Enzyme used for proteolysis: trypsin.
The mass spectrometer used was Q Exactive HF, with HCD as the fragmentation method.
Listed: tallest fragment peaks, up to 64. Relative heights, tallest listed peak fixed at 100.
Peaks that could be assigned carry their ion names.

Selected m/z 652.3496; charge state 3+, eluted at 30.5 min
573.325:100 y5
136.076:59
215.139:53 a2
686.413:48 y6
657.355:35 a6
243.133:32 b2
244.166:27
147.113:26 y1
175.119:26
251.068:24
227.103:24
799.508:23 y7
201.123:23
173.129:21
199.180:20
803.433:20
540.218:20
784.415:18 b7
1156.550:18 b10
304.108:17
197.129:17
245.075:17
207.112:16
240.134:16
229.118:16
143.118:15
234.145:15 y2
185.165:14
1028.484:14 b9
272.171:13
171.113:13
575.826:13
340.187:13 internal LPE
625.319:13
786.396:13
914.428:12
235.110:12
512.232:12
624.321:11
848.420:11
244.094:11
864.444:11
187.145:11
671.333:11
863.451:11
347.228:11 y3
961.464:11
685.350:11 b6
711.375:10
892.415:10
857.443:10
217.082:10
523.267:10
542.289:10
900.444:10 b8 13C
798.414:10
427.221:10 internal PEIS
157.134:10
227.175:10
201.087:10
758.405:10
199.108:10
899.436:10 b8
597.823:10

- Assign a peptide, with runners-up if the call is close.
  IEDQKAVDEQILPEISK
ID confidence: 99%